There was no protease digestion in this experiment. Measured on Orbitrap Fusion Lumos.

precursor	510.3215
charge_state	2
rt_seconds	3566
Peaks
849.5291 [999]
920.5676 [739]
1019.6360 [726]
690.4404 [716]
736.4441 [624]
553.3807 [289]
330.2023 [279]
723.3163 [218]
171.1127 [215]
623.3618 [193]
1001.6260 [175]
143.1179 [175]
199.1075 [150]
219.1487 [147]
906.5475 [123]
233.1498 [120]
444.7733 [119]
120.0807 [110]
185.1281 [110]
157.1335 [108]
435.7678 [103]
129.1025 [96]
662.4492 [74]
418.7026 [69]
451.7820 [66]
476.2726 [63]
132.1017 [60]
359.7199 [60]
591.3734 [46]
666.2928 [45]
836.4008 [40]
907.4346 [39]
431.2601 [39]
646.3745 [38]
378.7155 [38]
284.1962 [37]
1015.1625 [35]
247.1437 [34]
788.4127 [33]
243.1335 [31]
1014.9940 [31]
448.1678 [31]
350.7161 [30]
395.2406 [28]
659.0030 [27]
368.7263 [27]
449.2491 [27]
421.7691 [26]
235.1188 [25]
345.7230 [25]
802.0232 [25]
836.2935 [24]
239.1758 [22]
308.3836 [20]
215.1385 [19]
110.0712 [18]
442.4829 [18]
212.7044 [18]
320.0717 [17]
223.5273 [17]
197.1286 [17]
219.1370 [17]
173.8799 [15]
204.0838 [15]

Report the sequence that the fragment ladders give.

Converting the precursor at m/z 510.3215 (2+) to neutral mass gives 1018.628 Da.

The y series is read from the C-terminus and starts from water plus a proton (19.018):
y1 132.1017: +113.0839 = L/I
y2 233.1498: +101.0481 = T
y3 330.2023: +97.0525 = P
y5 623.3618: +293.1595 = possibly H + R
y6 736.4441: +113.0823 = L/I
y7 849.5291: +113.0850 = L/I
y8 920.5676: +71.0385 = A
From the final y ion to the whole peptide (MH+): 99.07 = V

b ladder (N-terminus first), start = proton (1.007):
b2 171.1127: +170.1054 = possibly A + V, or G + L/I
b3 284.1962: +113.0835 = L/I
b5 553.3807: +269.1845 = possibly L/I + R
b6 690.4404: +137.0597 = H
From: last b ion; to: whole peptide (MH+ - H2O); difference: 311.18 = unidentified residues

Joining the ladders at b 553.3807 and y 623.3618: 156.10 = R

The peptide matched here is VAILRHPTL; its mass is calculated as 1018.629 Da. The mass differences alone cannot distinguish L from I.

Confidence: 99%
Explained peaks:
  132.1017 y1
  233.1498 y2
  330.2023 y3
  623.3618 y5
  736.4441 y6
  368.7263 y6^2
  849.5291 y7
  920.5676 y8
  171.1127 b2
  284.1962 b3
  553.3807 b5
  690.4404 b6
  345.7230 b6^2
  444.7733 b8^2
  215.1385 y2-H2O
  449.2491 y4-H2O
  359.7199 y6-H2O^2
  451.7820 y8-H2O^2
  435.7678 b8-H2O^2
  143.1179 a2
  662.4492 a6
  1019.6360 precursor
  157.1335 internal AI-CO
  185.1281 internal AI
  199.1075 internal PT
  235.1188 internal HP
  110.0712 immonium H